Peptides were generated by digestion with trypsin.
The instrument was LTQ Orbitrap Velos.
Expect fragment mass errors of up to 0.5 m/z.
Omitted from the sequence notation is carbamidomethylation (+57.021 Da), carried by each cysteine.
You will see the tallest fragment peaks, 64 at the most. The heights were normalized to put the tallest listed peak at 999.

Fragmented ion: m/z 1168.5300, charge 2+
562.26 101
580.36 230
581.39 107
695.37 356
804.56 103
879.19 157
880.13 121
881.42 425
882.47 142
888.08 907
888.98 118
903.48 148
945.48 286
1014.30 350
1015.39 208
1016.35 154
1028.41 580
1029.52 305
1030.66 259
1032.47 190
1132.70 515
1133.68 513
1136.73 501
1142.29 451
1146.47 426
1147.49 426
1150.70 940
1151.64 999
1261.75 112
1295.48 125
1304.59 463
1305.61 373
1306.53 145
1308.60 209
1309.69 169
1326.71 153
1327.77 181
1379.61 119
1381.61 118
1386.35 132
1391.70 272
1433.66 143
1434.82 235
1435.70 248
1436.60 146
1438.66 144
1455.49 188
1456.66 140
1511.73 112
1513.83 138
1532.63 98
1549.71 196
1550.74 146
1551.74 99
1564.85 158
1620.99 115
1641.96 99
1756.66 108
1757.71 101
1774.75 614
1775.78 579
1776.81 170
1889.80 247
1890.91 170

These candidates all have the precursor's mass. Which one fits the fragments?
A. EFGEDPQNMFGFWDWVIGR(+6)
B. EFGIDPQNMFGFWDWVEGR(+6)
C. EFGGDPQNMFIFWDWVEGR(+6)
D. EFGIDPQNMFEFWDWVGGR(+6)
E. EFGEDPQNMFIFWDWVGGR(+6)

Option D. Match counts for b and y ions: 2 for A, 10 for B, 1 for C, 18 for D and 10 for E.

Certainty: 0.99
Annotation: 580.36: y5 | 695.37: y6 | 881.42: y7 | 1028.41: y8 | 1304.59: y10 | 1435.70: y11 | 1549.71: y12 | 1774.75: y14 | 888.08: y14 2+ | 1889.80: y15 | 945.48: y15 2+ | 562.26: b5 | 1032.47: b9 | 1308.60: b11 | 1455.49: b12 | 1756.66: b14 | 1532.63: y12-NH3 | 1438.66: b12-NH3 | 581.39: y5 isotope | 882.47: y7 isotope | 1029.52: y8 isotope | 1305.61: y10 isotope | 1309.69: b11 isotope | 1436.60: y11 isotope | 1456.66: b12 isotope | 1550.74: y12 isotope | 1757.71: b14 isotope | 1775.78: y14 isotope | 1890.91: y15 isotope